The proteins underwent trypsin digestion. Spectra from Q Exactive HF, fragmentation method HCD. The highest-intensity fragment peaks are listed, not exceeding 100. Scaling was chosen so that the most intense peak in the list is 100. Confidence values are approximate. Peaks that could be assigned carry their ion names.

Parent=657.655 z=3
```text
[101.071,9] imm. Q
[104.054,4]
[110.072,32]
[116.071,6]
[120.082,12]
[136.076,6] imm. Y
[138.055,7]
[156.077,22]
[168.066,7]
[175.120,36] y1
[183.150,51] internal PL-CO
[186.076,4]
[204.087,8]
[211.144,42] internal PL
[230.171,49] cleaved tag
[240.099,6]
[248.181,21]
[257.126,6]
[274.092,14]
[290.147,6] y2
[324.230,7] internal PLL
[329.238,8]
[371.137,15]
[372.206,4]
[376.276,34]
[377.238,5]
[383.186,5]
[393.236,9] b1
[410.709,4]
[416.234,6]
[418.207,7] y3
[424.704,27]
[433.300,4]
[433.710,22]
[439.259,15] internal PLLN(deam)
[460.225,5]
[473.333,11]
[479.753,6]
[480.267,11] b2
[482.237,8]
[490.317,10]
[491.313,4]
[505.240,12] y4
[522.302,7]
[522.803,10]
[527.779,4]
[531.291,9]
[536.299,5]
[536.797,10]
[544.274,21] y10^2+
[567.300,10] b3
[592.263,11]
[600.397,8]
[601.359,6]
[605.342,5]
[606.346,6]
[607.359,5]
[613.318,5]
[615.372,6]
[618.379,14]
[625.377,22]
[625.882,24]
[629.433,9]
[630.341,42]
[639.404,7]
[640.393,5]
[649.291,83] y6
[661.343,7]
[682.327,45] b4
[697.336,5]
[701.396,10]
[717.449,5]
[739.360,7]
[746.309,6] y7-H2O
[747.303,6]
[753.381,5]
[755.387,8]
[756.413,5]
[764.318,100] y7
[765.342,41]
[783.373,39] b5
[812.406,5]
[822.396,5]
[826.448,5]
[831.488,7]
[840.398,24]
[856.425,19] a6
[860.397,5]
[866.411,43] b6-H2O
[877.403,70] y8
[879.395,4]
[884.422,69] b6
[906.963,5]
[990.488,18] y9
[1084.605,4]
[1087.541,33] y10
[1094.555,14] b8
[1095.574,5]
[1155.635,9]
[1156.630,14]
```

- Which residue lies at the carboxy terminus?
  Arginine, symbol R.

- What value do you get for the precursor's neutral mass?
  A neutral mass of 1969.943 Da follows from (m/z − 1.00728) × 3.

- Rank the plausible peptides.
  (tmt)-YSSDTTPLLN(deam)GSSQDR [0.99]